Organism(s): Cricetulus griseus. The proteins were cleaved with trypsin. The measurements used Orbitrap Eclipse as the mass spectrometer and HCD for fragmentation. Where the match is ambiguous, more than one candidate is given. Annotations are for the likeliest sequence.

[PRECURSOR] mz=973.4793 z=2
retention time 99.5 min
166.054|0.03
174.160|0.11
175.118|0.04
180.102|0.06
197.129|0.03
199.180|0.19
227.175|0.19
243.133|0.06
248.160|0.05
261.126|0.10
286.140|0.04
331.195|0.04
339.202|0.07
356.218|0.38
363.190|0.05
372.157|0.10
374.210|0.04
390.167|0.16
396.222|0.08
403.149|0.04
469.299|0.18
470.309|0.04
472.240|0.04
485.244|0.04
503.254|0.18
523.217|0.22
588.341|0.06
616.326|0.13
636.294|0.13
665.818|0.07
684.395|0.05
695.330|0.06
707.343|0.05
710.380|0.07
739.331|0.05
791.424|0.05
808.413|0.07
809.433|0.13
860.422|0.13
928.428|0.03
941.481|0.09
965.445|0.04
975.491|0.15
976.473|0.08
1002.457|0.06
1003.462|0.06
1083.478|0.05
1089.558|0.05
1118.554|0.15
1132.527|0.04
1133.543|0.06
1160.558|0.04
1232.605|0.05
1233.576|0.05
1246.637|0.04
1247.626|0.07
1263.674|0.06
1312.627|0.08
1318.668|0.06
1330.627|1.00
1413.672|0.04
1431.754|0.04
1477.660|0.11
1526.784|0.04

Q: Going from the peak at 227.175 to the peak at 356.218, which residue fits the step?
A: gap=129.043; residue=glutamate (E); residue mass=129.043

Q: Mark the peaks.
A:
199.180	a2
227.175	b2
243.133	internal-IE
248.160	y2
261.126	internal-LM[Oxidation]
339.202	internal-PQI
356.218	b3
363.190	y3
372.157	internal-ELM[Oxidation]-H2O
390.167	internal-ELM[Oxidation]
469.299	b4
503.254	internal-IELM[Oxidation]
523.217	y4
636.294	y5
665.818	y12++
739.331	y13++
860.422	y7-NH3
941.481	precursor-CH4SO++
1118.554	y10
1233.576	y11
1312.627	y12-H2O
1330.627	y12
1413.672	y13-CH4SO
1477.660	y13

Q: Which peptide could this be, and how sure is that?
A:
  IIELM[Oxidation]PDGSPQIIC[Carbamidomethyl]DTK (confidence 0.99)

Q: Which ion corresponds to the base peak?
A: Peak m/z 1330.627 -> y12: the last 12 residues (PDGSPQIICDTK), charge 1+.